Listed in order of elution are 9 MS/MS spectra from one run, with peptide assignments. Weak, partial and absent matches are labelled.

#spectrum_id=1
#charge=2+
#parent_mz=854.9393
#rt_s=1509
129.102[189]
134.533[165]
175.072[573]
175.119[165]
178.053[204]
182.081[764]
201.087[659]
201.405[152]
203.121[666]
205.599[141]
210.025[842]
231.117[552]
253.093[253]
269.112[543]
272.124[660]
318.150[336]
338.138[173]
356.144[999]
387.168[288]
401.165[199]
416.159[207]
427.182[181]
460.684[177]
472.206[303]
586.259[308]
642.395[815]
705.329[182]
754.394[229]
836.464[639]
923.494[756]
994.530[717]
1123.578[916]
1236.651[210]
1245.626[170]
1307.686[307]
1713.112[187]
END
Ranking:
* AEAEALEASGHPLKER with an M+1 precursor (confident, 99%)
Order not fixed by the main ion series: A1-E2, G10-H11, P12-E15
Assignments:
175.119,y1+
201.087,b2+
272.124,b3+
401.165,b4+
472.206,b5+
642.395,y5+
754.394,y14++
836.464,y7+
923.494,y8+
994.530,y9+
1123.578,y10+
1236.651,y11+
1307.686,y12+

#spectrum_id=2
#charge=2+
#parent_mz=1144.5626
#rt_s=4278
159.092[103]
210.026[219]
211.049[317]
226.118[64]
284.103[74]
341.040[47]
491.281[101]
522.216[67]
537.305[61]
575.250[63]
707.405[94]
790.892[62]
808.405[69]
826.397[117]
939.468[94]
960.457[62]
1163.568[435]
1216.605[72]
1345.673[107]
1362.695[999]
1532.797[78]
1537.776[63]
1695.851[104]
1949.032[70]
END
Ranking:
* AYN(deam)GSVYGIPSTGNAQGIIYNK (possible, 60%)
Assignments:
537.305,y4+
575.250,b6-H2O+
707.405,y6+
1345.673,y13-NH3+
1362.695,y13+
1532.797,y15+
1695.851,y16+

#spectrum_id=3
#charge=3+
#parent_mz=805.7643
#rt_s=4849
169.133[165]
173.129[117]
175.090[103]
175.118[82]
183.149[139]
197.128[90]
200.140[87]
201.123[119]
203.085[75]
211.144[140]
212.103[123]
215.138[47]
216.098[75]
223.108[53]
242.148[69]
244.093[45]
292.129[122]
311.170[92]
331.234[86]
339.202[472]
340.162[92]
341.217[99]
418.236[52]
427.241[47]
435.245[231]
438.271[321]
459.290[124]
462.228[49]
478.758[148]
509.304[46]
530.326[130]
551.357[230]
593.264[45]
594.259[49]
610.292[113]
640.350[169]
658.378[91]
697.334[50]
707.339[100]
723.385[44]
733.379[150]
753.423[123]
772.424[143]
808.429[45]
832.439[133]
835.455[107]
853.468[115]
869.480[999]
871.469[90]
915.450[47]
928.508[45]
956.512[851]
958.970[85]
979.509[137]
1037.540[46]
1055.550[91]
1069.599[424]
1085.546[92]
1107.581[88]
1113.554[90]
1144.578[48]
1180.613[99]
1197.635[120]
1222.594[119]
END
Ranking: unidentified

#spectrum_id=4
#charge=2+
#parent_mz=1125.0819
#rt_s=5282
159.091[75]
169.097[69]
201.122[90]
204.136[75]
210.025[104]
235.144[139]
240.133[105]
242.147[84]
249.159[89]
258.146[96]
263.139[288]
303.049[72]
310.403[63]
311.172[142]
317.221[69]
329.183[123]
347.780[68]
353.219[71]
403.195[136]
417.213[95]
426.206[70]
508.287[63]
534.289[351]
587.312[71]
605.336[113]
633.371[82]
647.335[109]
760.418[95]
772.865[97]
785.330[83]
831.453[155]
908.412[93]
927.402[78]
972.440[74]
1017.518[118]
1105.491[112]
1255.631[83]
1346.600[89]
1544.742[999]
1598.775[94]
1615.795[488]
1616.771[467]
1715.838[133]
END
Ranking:
* VYLSAVAPTEEAADAINDTLGK with an M+1 precursor (confident, 99%)
Order not fixed by the main ion series: V1-Y2, L3-A5, P8-A12, A13-D14, D18-T19, G21-K22
Assignments:
169.097,internal-AP
201.122,internal-LS
204.136,y2+
235.144,a2+
240.133,internal-SAV-H2O
242.147,internal-AVA
258.146,internal-SAV
263.139,b2+
317.221,y3+
329.183,internal-SAVA
534.289,b5+
633.371,b6+
647.335,y6+
760.418,y7+
772.865,y15++
831.453,y8+
1017.518,y10+
1544.742,y15+
1598.775,y16-NH3+
1615.795,y16+
1715.838,b17+

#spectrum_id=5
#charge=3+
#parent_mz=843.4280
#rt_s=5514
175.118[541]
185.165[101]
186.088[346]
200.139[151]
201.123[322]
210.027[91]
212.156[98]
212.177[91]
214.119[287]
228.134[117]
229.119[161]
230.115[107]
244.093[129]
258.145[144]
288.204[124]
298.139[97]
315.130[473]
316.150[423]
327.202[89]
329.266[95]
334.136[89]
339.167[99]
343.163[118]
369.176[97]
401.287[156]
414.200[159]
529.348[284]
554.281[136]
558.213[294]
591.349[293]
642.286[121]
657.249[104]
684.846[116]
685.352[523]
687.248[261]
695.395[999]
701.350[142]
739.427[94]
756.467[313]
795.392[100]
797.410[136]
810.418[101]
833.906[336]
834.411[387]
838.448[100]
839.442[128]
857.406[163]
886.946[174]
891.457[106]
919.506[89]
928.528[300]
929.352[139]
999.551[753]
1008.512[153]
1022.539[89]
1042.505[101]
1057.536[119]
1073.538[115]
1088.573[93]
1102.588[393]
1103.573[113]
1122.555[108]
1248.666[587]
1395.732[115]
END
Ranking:
* ANEVVEIFTEFPELVDPHTGRK with an M+1 precursor (probable, 90%)
Order not fixed by the main ion series: A1-N2, V5-I7, F8-E10, P12-V15, P17-K22
Assignments:
186.088,b2+
315.130,b3+
343.163,internal-NEV
414.200,b4+
554.281,internal-PELVD
695.395,y6+
810.418,y7+
886.946,y15++
1057.536,y18++
1248.666,y11+
1395.732,y12+

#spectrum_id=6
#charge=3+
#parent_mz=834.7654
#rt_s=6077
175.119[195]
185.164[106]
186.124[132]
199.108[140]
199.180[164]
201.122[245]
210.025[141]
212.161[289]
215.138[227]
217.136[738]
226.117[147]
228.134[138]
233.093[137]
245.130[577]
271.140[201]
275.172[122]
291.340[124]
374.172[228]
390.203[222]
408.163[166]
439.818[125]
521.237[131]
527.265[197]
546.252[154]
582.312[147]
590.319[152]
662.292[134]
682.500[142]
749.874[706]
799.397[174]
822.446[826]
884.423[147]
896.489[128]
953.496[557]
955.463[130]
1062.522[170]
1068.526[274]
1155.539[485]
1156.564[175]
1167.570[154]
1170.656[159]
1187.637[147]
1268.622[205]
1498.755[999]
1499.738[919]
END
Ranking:
* LMEFLGNVVPFVSDMPVVHNTR with an M+1 precursor (probable, 95%)
Order not fixed by the main ion series: L1-M2, L5-V8, P10-V12, P16-V18, N20-T21
Assignments:
175.119,y1+
217.136,a2+
245.130,b2+
271.140,internal-GNV
374.172,b3+
390.203,y3+
521.237,b4+
527.265,y4+
546.252,internal-PFVSD
749.874,y13++
799.397,y14++
822.446,y7+
953.496,y8+
1068.526,y9+
1155.539,y10+
1498.755,y13+

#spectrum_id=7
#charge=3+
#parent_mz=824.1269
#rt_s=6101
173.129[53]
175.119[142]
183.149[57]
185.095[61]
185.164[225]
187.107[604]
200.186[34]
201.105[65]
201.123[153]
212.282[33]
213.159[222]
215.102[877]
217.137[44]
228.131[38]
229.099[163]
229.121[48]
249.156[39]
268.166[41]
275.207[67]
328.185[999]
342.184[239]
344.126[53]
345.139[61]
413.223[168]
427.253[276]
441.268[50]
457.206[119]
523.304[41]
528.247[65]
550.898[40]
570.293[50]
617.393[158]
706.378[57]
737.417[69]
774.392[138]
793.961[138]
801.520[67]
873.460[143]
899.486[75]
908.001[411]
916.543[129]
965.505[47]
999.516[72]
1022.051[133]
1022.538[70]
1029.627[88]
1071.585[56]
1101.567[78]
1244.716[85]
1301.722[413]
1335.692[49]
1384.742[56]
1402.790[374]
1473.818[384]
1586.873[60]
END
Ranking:
* DVLVLDPMLATGGSAIDAITQIKK with an M+1 precursor (confident, 99%)
Order not fixed by the main ion series: D1-V2, P7-M8, G13-A15, A18-I19, T20-I22
Assignments:
185.164,internal-VL-CO
187.107,a2+
201.105,internal-PM-CO
213.159,internal-VL
215.102,b2+
229.099,internal-PM
275.207,y2+
328.185,b3+
342.184,internal-PML
344.126,internal-DPM
413.223,internal-PMLA
427.253,b4+
441.268,internal-LVLD
617.393,y5+
737.417,y15++
793.961,y16++
801.520,y7+
899.486,y18-NH3++
908.001,y18++
916.543,y8+
965.505,y19++
1022.051,y20++
1029.627,y9+
1071.585,y21++
1244.716,y12+
1301.722,y13+
1402.790,y14+
1473.818,y15+

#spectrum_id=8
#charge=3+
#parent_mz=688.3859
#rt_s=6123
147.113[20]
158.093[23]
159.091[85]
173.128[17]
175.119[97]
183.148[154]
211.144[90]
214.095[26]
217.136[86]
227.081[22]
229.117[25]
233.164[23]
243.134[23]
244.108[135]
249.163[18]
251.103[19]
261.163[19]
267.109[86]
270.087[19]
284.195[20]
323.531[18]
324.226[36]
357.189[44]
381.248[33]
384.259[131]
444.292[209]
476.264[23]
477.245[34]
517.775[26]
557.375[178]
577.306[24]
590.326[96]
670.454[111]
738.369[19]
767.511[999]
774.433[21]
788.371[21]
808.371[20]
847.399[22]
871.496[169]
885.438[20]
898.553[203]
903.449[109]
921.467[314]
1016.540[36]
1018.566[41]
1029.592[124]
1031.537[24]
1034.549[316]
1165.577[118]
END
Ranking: no peptide assigned

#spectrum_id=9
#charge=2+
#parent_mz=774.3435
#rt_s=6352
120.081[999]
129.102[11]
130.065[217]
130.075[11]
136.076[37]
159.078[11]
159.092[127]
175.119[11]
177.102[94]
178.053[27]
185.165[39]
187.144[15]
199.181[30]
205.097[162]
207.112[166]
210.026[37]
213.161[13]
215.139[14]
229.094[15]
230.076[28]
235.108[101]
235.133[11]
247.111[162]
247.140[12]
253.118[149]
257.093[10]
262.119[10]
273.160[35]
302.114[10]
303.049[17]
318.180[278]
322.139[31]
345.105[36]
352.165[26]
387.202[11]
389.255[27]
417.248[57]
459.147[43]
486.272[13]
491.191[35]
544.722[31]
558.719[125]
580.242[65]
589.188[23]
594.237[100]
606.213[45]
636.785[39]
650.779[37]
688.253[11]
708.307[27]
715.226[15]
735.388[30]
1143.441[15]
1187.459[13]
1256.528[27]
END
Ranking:
* GFIVFNNDDWSFS (possible, 55%)
Assignments:
120.081,F immonium
159.092,W immonium
177.102,a2+
185.165,internal-IV-CO
205.097,b2+
213.161,internal-IV
229.094,internal-NN
230.076,internal-ND
235.108,y2-H2O+
253.118,y2+
262.119,internal-FN
302.114,internal-DW
318.180,b3+
322.139,y3-H2O+
345.105,internal-NDD
389.255,a4+
417.248,b4+
459.147,internal-NNDD
491.191,internal-FNND

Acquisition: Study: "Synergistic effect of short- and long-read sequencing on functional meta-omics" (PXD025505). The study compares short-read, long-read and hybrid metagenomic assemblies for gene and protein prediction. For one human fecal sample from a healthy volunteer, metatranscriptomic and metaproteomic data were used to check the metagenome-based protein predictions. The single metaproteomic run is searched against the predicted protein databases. Sample details: organism: human gut metagenome; material: feces; clinical group: healthy; extract: protein fraction from sequential DNA/RNA/protein extraction, in-gel tryptic digest. Protein digestion was performed with trypsin. Source instrument: Q Exactive HF.